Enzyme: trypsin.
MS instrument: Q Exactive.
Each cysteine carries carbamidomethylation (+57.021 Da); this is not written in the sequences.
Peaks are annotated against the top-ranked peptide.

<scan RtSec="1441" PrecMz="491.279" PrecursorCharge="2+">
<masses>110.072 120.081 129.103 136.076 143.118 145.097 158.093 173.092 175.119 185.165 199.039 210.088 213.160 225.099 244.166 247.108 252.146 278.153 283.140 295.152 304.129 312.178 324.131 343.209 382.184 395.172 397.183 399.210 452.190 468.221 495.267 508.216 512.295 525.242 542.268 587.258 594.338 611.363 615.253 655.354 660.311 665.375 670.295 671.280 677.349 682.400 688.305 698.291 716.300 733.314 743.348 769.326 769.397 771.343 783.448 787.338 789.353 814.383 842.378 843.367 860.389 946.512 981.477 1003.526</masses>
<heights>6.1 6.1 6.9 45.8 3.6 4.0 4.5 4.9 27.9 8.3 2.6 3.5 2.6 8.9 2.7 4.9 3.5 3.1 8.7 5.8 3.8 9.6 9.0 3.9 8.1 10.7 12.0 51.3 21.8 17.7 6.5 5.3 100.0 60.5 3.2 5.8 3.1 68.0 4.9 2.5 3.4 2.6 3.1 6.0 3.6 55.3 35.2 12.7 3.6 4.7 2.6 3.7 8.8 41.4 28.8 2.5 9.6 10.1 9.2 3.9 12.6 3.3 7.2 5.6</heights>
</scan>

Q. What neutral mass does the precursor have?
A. Multiplying (m/z − 1.00728) by 2 gives a neutral mass of 980.543 Da.

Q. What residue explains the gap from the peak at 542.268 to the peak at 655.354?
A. gap=113.086; residue=leucine or isoleucine (L/I); residue mass=113.084

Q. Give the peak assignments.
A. {"175.119": "y1", "312.178": "y2", "542.268": "y4", "655.354": "y5", "769.397": "y6", "213.160": "b2", "158.093": "y1-NH3", "295.152": "y2-NH3", "525.242": "y4-NH3", "185.165": "a2", "110.072": "imm H"}

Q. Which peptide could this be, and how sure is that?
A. IVNLTEHR (99%)

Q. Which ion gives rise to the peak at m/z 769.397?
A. The peak at m/z 769.397 comes from y6, that is, the last 6 residues (NLTEHR), charge 1+.

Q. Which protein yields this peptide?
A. ABC transporter ATP-binding protein (TPE_1914, S6A0V6, Treponema pedis), residues 227 to 234.